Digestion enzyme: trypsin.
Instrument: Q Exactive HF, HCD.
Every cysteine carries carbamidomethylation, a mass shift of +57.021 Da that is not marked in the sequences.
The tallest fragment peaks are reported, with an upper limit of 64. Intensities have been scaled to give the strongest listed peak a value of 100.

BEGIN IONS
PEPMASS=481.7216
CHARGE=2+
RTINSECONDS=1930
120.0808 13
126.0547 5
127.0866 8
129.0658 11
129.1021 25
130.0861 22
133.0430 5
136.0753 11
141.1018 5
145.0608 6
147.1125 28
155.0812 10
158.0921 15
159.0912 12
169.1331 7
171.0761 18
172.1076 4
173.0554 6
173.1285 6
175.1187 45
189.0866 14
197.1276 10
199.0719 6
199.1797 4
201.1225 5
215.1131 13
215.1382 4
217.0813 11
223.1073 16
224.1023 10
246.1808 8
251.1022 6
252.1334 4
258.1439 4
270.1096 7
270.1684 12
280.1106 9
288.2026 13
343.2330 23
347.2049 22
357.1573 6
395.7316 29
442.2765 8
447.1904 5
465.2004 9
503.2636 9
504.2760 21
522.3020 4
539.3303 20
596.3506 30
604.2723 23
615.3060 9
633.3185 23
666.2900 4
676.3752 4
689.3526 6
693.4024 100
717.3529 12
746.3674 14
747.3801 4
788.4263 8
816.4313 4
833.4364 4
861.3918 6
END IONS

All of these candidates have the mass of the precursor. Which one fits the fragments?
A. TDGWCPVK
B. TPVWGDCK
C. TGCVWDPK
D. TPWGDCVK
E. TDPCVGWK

It's A: TDGWCPVK.

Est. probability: 99%
Annotation:
129.1021 → y1-H2O
130.0861 → y1-NH3
133.0430 → immonium C(cam)
147.1125 → y1
159.0912 → immonium W
189.0866 → a2
199.0719 → b2-H2O
217.0813 → b2
246.1808 → y2
252.1334 → y4++
343.2330 → y3
503.2636 → y4
746.3674 → y6
861.3918 → y7
Likely interfering peptide: DGPPGPPGLR (2+, m/z 481.76): b2 173.0554, y1 175.1187, b3 270.1096, y2 288.2026, y4 442.2765, y5 539.3303, y6 596.3506, y7 693.4024